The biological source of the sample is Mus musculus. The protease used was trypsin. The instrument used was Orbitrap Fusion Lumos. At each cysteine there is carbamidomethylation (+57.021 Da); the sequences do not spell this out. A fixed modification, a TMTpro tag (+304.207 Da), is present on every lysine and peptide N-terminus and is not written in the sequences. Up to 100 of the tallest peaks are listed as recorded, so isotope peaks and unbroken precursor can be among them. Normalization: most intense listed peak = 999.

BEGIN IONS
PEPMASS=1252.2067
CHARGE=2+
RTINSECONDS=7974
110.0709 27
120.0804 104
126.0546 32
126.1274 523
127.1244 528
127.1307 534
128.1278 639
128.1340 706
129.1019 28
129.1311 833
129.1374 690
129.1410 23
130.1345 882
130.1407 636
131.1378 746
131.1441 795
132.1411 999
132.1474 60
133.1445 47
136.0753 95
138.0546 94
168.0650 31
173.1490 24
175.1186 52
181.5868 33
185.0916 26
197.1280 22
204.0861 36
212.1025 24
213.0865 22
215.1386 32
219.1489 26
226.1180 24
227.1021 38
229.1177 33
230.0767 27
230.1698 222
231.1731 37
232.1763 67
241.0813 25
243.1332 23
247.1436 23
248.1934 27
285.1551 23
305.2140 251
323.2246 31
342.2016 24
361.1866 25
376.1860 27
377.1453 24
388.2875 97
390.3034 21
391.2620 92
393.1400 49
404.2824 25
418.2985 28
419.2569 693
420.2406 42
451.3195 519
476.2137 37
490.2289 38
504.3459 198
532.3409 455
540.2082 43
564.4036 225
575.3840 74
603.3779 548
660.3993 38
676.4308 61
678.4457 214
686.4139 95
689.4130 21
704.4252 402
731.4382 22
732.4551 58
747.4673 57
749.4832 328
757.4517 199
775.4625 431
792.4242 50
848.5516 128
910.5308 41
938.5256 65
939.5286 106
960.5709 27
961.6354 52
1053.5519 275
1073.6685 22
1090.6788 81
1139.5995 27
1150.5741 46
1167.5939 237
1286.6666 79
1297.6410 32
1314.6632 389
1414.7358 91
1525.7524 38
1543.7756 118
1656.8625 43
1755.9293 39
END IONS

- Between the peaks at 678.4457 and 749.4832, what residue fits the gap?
  A difference of 71.0375 is observed; it matches alanine (A), residue mass 71.0371.

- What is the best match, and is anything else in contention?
  NLATAYDNFVELVANLK (0.99)

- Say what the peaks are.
  120.08 immonium F, 126.13 tag reporter, 127.12 tag reporter, 127.13 tag reporter, 128.13 tag reporter, 128.13 tag reporter, 129.13 tag reporter, 129.14 tag reporter, 129.14 tag reporter, 130.13 tag reporter, 130.14 tag reporter, 131.14 tag reporter, 131.14 tag reporter, 132.14 tag reporter, 132.15 tag reporter, 133.14 tag reporter, 136.08 immonium Y, 215.14 internal EL-CO, 219.15 internal FV-CO, 229.12 internal VE, 230.08 internal DN, 243.13 internal EL, 247.14 internal FV, 285.16 internal VAN, 305.21 cleaved tag, 342.20 internal VEL, 361.19 internal NFV, 376.19 internal FVE, 377.15 internal DNF, 391.26 a1, 393.14 internal YDN, 419.26 b1, 451.32 y1, 476.21 internal DNFV, 490.23 internal NFVE, 504.35 a2, 532.34 b2, 540.21 internal YDNF, 564.40 y2, 575.38 a3, 603.38 b3, 660.40 y9-NH3 2+, 676.43 a4, 678.45 y3, 686.41 b4-H2O, 704.43 b4, 732.46 y4-NH3, 747.47 a5, 749.48 y4, 757.45 b5-H2O, 775.46 b5, 848.55 y5, 910.53 a6, 938.53 b6, 961.64 y6, 1053.55 b7, 1090.68 y7, 1139.60 a8, 1150.57 b8-NH3, 1167.59 b8, 1286.67 a9, 1297.64 b9-NH3, 1314.66 b9, 1525.75 b11-NH3

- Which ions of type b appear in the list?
  b1, b2, b3, b4, b5, b6, b7, b8 and b9.

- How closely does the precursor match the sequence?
  The calculated m/z is 1252.2062, so the error is +0.4 ppm.